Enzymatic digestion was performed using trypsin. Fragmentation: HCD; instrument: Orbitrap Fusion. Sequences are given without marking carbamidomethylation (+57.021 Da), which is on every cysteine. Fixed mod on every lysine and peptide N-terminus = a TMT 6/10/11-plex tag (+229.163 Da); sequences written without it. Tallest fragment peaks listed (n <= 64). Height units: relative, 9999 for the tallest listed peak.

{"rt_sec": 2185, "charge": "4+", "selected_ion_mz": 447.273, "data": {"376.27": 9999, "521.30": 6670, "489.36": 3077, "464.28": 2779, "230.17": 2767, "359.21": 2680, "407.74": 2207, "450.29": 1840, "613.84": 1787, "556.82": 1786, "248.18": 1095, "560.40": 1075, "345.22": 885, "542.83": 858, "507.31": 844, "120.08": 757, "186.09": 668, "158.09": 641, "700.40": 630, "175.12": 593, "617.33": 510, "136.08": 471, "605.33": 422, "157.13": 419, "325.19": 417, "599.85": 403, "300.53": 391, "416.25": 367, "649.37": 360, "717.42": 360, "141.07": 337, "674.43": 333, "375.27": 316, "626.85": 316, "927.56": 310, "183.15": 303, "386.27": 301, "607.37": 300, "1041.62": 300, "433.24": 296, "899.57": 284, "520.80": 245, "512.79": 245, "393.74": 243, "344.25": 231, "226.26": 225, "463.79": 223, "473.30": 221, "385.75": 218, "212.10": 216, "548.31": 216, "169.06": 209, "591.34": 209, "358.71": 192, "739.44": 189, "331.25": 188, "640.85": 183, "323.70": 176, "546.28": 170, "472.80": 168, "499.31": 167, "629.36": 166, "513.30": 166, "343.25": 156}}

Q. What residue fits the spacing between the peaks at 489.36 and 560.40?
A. gap=71.04; residue=alanine (A); residue mass=71.04

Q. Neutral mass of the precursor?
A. First m/z − 1.00728, then × 4: 1785.063 Da.

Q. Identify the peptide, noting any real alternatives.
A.
#1 RPYAPINANAIK | confident, 99%

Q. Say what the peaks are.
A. 376.27: y1; 489.36: y2; 560.40: y3; 386.27: b1; 323.70: b3²⁺; 717.42: b4; 359.21: b4²⁺; 407.74: b5²⁺; 927.56: b6; 464.28: b6²⁺; 521.30: b7²⁺; 556.82: b8²⁺; 613.84: b9²⁺; 649.37: b10²⁺; 629.36: b3-NH3; 700.40: b4-NH3; 512.79: b7-NH3²⁺; 548.31: b8-NH3²⁺; 605.33: b9-NH3²⁺; 640.85: b10-NH3²⁺; 158.09: int NA-CO; 186.09: int NA; 325.19: int PIN; 136.08: Imm-Y; 230.17: intact tag

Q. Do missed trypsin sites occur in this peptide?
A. Missed cleavages: none.

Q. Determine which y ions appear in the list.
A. y1, y2 and y3.